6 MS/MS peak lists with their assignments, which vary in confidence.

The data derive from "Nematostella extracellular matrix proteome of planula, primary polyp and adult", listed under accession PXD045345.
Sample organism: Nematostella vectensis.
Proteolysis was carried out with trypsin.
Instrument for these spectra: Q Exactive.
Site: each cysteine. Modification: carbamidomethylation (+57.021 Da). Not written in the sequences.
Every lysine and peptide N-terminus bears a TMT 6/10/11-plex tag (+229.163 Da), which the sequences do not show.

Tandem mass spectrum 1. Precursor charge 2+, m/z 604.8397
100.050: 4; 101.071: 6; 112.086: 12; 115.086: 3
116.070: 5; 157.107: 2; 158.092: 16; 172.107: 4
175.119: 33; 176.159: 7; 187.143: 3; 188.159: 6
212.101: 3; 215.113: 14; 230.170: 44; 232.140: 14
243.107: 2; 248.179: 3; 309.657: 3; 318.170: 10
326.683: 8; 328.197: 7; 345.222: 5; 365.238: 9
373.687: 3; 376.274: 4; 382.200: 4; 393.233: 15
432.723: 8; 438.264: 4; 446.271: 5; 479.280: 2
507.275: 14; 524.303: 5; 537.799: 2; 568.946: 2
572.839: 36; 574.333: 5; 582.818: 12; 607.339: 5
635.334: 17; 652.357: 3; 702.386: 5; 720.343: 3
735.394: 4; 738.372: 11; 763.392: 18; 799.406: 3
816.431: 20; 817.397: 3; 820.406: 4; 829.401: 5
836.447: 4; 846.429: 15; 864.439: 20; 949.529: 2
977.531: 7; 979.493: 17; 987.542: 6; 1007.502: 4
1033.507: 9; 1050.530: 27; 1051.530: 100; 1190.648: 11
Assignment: YNQQTLGR, fairly high
Monoisotopic mass: 1207.6512 Da
Precursor error: +11.3 ppm
What each peak is: immonium Q 101.071; immonium R-17 112.086; y1-18 157.107; y1-17 158.092; y1 175.119; y2-17 215.113; tag ion 230.170; y2 232.140; y3-17 328.197; y3 345.222; a1 365.238; b1 393.233; y4 446.271; a2 479.280; b2 507.275; y5 574.333; a3 607.339; b3 635.334; y6 702.386; a4 735.394; b4 763.392; y7-17 799.406; y7 816.431; a5 836.447; b5-18 846.429; b5 864.439; a6 949.529; b6 977.531

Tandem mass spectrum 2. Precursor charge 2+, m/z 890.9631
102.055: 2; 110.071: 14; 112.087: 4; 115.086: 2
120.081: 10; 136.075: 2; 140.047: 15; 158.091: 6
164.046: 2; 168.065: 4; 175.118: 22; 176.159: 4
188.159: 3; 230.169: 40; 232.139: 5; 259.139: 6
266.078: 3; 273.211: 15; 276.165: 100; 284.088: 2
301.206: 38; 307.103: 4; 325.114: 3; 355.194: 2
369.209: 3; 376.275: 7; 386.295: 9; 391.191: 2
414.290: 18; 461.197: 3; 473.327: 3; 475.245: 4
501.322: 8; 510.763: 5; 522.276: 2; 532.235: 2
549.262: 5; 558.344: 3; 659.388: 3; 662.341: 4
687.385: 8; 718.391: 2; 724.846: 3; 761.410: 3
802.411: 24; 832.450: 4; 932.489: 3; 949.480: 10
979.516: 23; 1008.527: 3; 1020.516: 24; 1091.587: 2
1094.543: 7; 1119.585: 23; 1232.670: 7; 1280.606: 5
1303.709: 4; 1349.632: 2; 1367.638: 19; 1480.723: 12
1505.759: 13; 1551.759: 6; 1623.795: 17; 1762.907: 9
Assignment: AISGEDFAVIASDTR, high
Monoisotopic mass: 1779.9206 Da
Precursor error: -5.0 ppm
What each peak is: immonium E 102.055; immonium R-17 112.087; immonium F 120.081; y1-17 158.091; y1 175.118; tag ion 230.169; y2-17 259.139; a1 273.211; y2 276.165; b1 301.206; a2 386.295; y3 391.191; b2 414.290; y4-17 461.197; a3 473.327; b3 501.322; y5-17 532.235; y5 549.262; b4 558.344; a5 659.388; y6 662.341; b5 687.385; y7 761.410; b6 802.411; y8 832.450; b7 949.480; y9 979.516; b8 1020.516; a9 1091.587; y10 1094.543; b9 1119.585; b10 1232.670; y12 1280.606; b11 1303.709; y13-18 1349.632; y13 1367.638; y14 1480.723; b13 1505.759

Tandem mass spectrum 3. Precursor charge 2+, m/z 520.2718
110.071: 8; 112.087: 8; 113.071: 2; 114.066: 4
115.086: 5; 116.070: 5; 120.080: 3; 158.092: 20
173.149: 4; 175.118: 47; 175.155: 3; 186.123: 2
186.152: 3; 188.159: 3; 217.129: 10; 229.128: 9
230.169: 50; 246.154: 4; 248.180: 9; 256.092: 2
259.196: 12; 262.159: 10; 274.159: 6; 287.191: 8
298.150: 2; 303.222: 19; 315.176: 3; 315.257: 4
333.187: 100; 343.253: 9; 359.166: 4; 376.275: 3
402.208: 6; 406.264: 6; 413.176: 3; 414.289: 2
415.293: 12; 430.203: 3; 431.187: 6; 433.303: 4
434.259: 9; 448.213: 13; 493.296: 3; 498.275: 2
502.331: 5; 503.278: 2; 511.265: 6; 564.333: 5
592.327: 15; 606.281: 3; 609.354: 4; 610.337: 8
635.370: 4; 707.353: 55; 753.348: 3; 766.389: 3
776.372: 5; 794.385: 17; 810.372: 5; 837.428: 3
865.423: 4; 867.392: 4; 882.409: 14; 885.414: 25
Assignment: GFSAN[Deamidated]SAR, high
Monoisotopic mass: 1038.5297 Da
Precursor error: -0.6 ppm
What each peak is: immonium R-17 112.087; immonium F 120.080; y1-17 158.092; y1 175.118; y2-17 229.128; tag ion 230.169; y2 246.154; a1 259.196; b1 287.191; y3-18 315.176; y3 333.187; a2 406.264; y4-18 430.203; y4-17 431.187; b2 434.259; y4 448.213; a3 493.296; b3-18 503.278; precursor-18^2 511.265; a4 564.333; b4 592.327; y6 606.281; b5 707.353; y7 753.348; a6 766.389; b6-18 776.372; b6 794.385; a7 837.428; b7 865.423

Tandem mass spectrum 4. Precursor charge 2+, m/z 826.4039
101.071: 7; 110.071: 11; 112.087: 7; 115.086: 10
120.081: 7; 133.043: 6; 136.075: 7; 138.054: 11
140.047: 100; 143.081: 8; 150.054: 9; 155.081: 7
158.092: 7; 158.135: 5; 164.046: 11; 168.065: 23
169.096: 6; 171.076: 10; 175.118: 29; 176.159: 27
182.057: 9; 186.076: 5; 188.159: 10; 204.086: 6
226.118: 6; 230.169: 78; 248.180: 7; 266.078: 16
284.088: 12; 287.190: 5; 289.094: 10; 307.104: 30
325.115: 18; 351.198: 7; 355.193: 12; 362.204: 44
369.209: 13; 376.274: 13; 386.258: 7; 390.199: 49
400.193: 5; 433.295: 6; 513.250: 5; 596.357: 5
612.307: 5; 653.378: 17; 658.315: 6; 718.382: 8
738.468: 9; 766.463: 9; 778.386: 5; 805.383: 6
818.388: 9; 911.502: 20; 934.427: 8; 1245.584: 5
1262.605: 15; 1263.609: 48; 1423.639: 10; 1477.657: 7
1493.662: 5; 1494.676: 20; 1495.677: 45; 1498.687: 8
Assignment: CPNGFELSTNQR, medium
What each peak is: immonium Q 101.071; immonium R-17 112.087; immonium F 120.081; immonium C(cam) 133.043; y1-17 158.092; y1 175.118; tag ion 230.169; a1 362.204; b1 390.199; y3-17 400.193; b4 658.315; y6 718.382; b5 805.383; b6 934.427; y11-17 1245.584; y11 1262.605

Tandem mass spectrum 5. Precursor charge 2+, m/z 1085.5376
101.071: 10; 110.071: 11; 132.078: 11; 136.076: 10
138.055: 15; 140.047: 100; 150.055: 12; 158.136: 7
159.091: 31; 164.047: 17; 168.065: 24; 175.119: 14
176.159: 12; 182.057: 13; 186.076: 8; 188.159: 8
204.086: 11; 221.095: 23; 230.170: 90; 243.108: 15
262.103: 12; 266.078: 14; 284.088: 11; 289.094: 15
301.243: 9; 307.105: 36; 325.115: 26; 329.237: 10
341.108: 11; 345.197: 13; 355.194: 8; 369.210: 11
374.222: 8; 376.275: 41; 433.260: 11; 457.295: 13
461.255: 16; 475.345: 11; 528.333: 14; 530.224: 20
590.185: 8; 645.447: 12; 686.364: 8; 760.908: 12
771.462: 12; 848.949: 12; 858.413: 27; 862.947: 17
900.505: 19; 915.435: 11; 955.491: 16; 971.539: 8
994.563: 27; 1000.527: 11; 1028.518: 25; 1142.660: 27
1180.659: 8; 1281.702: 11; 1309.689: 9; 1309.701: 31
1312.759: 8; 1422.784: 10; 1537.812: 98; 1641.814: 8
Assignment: DKYEVSEIDWANQD, high
Monoisotopic mass: 2169.0632 Da
Precursor error: -1.2 ppm
What each peak is: immonium Q 101.071; immonium Y 136.076; immonium W 159.091; tag ion 230.170; y2 262.103; b1 345.197; b4 994.563; b6 1180.659; a7 1281.702; b7 1309.701; b8 1422.784; b9 1537.812

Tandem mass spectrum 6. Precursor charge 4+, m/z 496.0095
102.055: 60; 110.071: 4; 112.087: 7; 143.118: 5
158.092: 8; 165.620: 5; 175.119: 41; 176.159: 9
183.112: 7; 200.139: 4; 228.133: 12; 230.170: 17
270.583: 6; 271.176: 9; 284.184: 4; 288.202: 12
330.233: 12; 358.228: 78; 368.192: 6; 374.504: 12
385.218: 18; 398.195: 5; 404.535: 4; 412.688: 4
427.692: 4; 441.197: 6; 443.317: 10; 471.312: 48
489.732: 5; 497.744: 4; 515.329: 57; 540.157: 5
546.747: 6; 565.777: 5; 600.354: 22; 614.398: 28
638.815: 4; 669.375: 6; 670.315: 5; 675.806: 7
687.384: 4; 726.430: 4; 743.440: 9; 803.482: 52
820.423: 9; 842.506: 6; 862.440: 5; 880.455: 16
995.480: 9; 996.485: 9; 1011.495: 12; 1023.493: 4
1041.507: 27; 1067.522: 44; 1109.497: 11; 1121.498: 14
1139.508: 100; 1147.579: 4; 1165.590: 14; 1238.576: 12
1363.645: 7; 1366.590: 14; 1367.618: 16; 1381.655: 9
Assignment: QLESEGIDVEVLNLR + a calcium ion in place of two protons (+37.947 Da) (site open), fairly high
What each peak is: immonium E 102.055; immonium R-17 112.087; y1-17 158.092; y1 175.119; internal LN-28 200.139; internal LN 228.133; tag ion 230.170; y2-17 271.176; y2 288.202; a1 330.233; b1 358.228; y3-17 385.218; a2 443.317; b2 471.312; y8-17^2 489.732; y4 515.329; b3 600.354; y5 614.398; y11-18^2 638.815; b4-18 669.375; b4 687.384; y6 743.440; y7 842.506; y8 995.480; y8 M+1 996.485; b8-18 1121.498; b8 1139.508; y10-18 1147.579; y10 1165.590; b9 1238.576; y12-18 1363.645; b10 1367.618; y12 1381.655